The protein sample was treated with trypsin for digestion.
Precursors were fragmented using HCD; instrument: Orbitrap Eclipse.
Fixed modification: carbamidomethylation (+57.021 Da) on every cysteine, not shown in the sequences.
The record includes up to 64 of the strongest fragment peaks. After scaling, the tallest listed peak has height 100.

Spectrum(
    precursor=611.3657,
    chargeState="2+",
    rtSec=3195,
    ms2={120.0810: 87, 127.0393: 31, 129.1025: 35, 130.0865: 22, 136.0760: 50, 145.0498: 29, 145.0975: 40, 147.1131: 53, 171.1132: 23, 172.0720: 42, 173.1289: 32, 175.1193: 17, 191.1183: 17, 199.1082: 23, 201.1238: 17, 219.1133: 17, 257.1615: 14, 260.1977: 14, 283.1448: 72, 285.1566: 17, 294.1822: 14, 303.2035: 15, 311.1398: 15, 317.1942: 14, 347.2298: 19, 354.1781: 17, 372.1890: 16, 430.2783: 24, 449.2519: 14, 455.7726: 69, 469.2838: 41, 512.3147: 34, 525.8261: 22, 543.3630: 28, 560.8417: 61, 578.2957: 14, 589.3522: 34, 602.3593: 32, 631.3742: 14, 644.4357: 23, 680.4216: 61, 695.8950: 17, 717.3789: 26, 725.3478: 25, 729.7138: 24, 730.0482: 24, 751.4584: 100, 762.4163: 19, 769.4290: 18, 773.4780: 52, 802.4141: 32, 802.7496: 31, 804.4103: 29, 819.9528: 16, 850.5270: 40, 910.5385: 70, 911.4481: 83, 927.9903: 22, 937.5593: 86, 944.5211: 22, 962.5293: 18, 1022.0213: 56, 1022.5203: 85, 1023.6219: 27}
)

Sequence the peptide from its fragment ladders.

The 2+ precursor ion, m/z 611.3657, has neutral mass 1220.717 Da.

Series: y; read from: C-terminus; start: water plus a proton (19.018):
y1 147.1131: +128.0953 = K
y2 260.1977: +113.0846 = L/I
y3 347.2298: +87.0321 = S
y 644.4357: +297.2059 = residues left unassigned
y 773.4780: +129.0423 = E
y 910.5385: +137.0605 = H
y 1023.6219: +113.0834 = L/I
From the last y ion to the whole peptide (MH+): 198.10 = possibly P + T

From the N-terminus, the b series, with one proton (1.007) as its origin:
b2 199.1082: +198.1009 = possibly P + T
b4 449.2519: +250.1437 = possibly H + L/I
b5 578.2957: +129.0438 = E
b7 762.4163: +184.1206 = possibly A + L/I
b9 962.5293: +200.1130 = possibly L/I + S, or T + V
MH+ - H2O - last b ion: 241.18 = possibly K + L/I

Between the cleavages of b 762.4163 and y 347.2298, by the precursor mass: 113.09 = L/I

Result: {198.1009}LHE{184.1206}LSLK, incomplete where a mass is shown. Any L could be I.

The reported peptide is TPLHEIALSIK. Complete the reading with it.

The gap of 198.1009 is TP, calculated 198.100.
The gap of 184.1206 is IA, calculated 184.121.
Whole peptide: calculated 1220.713 Da, measured 1220.717.

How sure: almost certain
Fragment ions:
- y1-H2O, 129.1025
- y1-NH3, 130.0865
- y1, 147.1131
- a2, 171.1132
- b2, 199.1082
- y2, 260.1977
- b3-H2O, 294.1822
- y3, 347.2298
- b4, 449.2519
- y8++, 455.7726
- y9++, 512.3147
- y10++, 560.8417
- b5, 578.2957
- prec-H2O++, 602.3593
- y6, 644.4357
- b7, 762.4163
- y7, 773.4780
- y8, 910.5385
- b9-H2O, 944.5211
- b9, 962.5293
- y9, 1023.6219
Likely also present: GNISVAHLLAAR (2+, m/z 611.36): b2 172.0720, y1 175.1193, b3 285.1566, y3 317.1942, b4 372.1890, y4 430.2783, y5 543.3630, y6 680.4216, y7 751.4584, y8 850.5270, y9 937.5593